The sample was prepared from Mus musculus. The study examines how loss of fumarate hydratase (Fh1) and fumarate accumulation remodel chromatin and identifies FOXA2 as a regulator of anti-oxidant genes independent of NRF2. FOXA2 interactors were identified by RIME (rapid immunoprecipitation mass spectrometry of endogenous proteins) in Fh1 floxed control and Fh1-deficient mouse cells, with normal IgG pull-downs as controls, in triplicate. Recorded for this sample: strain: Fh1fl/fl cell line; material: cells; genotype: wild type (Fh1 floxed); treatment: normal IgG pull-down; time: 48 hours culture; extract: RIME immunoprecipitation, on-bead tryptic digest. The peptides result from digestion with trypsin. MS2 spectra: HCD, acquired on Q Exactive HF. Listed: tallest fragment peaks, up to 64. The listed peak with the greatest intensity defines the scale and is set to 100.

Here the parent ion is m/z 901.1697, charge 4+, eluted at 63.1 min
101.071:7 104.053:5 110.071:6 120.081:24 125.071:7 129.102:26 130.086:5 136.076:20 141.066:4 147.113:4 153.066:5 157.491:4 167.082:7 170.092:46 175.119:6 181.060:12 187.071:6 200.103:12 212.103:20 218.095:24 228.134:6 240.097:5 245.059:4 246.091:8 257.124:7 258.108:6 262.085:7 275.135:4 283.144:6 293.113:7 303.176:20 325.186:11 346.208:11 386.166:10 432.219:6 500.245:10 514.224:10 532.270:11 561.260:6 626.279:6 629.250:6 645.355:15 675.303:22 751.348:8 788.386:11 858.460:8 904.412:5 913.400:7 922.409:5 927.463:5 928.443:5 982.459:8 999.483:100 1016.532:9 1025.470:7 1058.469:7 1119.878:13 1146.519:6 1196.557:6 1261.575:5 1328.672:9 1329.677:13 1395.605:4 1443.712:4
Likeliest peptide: ADAQQN[Deamidated]KFNKDQQSAFYEILNM[Oxidation]PNLNEEQR isolated at M+1, 30% or ADAQQN[Deamidated]KFNKDQQ[Deamidated]SAFYEILNM[Oxidation]PNLNEEQR, 20% or ADAQQN[Deamidated]KFNKDQ[Deamidated]QSAFYEILNM[Oxidation]PNLNEEQR, 15% or ADAQQN[Deamidated]KFNKDQQSAFYEILN[Deamidated]M[Oxidation]PNLNEEQR, 10%
Neutral mass: 3600.650 Da (M+1 peak)
Annotation (best match): 101.071 (imm(Q)), 104.053 (imm(M)), 120.081 (imm(F)), 136.076 (imm(Y)), 175.119 (y1+), 187.071 (b2+), 200.103 (int AQ), 212.103 (int PN), 228.134 (int LN), 240.097 (b3-H2O+), 257.124 (int QQ), 258.108 (b3+), 262.085 (int NM[Oxidation]), 293.113 (int YE), 303.176 (y2+), 325.186 (int PNL), 386.166 (b4+), 432.219 (y3+), 500.245 (y8++), 514.224 (b5+), 561.260 (y4+), 629.250 (b6+), 675.303 (y5+), 788.386 (y6+), 904.412 (b8+), 982.459 (y8-NH3+), 999.483 (y8+), 1146.519 (y9+), 1196.557 (y10-CH4SO+), 1261.575 (b11+)